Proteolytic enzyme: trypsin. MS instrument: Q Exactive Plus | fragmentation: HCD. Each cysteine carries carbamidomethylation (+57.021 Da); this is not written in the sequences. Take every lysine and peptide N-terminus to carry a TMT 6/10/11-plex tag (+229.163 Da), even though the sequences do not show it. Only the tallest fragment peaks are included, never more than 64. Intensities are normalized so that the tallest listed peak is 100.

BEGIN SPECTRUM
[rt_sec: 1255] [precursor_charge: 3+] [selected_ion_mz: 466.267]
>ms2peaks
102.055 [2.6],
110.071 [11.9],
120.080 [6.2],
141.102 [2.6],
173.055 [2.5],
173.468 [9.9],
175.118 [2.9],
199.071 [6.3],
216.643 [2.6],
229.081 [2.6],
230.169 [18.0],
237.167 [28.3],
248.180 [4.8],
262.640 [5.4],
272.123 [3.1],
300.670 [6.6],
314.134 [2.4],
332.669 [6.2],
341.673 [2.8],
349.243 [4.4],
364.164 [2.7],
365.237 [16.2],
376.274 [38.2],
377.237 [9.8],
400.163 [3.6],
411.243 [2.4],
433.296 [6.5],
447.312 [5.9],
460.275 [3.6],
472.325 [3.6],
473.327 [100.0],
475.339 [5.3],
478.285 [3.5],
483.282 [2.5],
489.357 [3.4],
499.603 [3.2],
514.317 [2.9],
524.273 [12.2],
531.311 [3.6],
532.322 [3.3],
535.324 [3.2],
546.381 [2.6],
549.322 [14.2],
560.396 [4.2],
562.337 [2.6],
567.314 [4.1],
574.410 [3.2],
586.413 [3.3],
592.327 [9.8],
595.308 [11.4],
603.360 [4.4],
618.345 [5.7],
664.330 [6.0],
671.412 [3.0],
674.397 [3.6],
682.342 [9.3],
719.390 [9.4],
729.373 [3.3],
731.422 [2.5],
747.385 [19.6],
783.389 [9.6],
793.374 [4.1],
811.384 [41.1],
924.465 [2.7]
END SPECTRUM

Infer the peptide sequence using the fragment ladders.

From precursor m/z 466.267 and charge 3+, the neutral mass comes to 1395.779 Da.

The y ions, taken from the C-terminus, build up from water plus a proton (19.018):
y1 376.274: +357.256 = K(+229.16)
y2 473.327: +97.053 = P
y3 586.413: +113.086 = L/I
Step from the last y ion to MH+: 810.37 = a gap, left open

From a start of one proton (1.007), the b ions read from the N-terminal end:
b1 377.237: +376.230 = F with the terminal +229.16
b2 524.273: +147.036 = M(+15.99)
b3 595.308: +71.035 = A
b4 682.342: +87.034 = S
b5 811.384: +129.042 = E
b6 924.465: +113.081 = L/I
Delta (MH+ - H2O - last b): 454.31 = a gap consistent with K(+229.16) + P

So the match is FM[Oxidation]ASELPK, and its mass works out to 1395.784 Da. Caveat: nothing in these steps tells L from I.

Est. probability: 99%
Fragment ions: 102.055 immonium E; 120.080 immonium F; 230.169 tag ion; 237.167 y2++; 349.243 a1; 376.274 y1; 377.237 b1; 460.275 b2-CH4SO; 473.327 y2; 524.273 b2; 531.311 b3-CH4SO; 567.314 a3; 586.413 y3; 595.308 b3; 618.345 b4-CH4SO; 664.330 b4-H2O; 682.342 b4; 747.385 b5-CH4SO; 783.389 a5; 793.374 b5-H2O; 811.384 b5; 924.465 b6